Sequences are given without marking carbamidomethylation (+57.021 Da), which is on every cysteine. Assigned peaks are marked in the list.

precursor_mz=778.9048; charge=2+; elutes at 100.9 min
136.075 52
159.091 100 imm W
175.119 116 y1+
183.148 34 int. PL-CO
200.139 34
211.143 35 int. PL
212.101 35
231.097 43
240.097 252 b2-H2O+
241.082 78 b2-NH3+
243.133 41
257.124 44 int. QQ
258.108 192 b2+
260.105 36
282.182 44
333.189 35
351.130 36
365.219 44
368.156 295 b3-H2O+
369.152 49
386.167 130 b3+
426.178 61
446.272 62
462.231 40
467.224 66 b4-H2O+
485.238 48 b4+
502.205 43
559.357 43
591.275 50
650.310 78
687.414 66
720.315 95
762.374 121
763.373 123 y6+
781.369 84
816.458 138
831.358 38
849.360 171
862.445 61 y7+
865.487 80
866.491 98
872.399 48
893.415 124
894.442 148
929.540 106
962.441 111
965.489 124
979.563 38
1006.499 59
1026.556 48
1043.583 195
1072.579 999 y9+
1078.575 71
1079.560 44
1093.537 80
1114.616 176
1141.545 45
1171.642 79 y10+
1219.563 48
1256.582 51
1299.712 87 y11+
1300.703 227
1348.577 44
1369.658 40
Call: EQQVPLVLWSSDR
Reliability: 0.99
Chemical formula: C69H109N19O22
Calculated mass: 1555.7995 Da
Bond coverage: 6 of 12
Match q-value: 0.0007
Taxon: Homo sapiens
Neutral mass: 1555.795 Da
Specificity: one end was not made by the enzyme
Residues whose order the peaks leave open: E1-Q2, P5-L6, L8-D12

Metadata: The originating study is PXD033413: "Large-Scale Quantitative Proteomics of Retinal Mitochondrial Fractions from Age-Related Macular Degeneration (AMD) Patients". Species of origin: Homo sapiens. Conditions of this sample: material: retinal pigment epithelium, organelle-enriched fraction; clinical group: early AMD (Minnesota Grading System stage 2). Digest: trypsin. Acquisition was done on Orbitrap Fusion Lumos.